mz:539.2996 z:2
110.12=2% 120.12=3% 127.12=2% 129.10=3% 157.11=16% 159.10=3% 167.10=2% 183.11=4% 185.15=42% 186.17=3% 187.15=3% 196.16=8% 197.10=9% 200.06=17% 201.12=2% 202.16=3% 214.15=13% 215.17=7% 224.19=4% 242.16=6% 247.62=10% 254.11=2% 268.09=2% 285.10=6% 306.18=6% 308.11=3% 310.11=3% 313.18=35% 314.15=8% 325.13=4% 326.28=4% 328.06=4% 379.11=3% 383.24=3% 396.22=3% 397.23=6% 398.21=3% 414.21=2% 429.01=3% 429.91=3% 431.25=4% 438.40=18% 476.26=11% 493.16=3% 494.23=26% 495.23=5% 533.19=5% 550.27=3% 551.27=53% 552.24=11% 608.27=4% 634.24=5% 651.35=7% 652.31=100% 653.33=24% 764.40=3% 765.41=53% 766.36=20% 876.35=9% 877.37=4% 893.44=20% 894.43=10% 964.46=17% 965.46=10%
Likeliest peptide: IAQITGPPDR(+10.01)
ID confidence: near certain, 99%
Other contenders: nothing close
Mods: a heavy SILAC label on R10
Molecular formula: C40[13C]6H78N10[15N]4O15
Calculated monoisotopic mass: 1076.5854 Da
Precursor error: -0.7 ppm
Matched intensity: 72%
Species: Homo sapiens
Marked peaks: 397.23 y3; 494.23 y4; 551.27 y5; 652.31 y6; 765.41 y7; 383.24 y7^2; 964.46 y9; 313.18 b3; 379.11 y3-18; 476.26 y4-18; 533.19 y5-18; 634.24 y6-18; 438.40 y8-18^2; 157.11 a2; 285.10 a3; 185.15 y1 or b2; 876.35 b9-17 or y8-17; 893.44 y8 or b9; 495.23 y4 M+1; 552.24 y5 M+1; 653.33 y6 M+1; 766.36 y7 M+1; 965.46 y9 M+1

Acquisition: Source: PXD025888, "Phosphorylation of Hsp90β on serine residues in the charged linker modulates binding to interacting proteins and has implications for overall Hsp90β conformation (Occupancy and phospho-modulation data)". Species: Homo sapiens. Note that the instrument was Orbitrap Fusion. Fragment masses are of low resolution, good to about 0.5 m/z.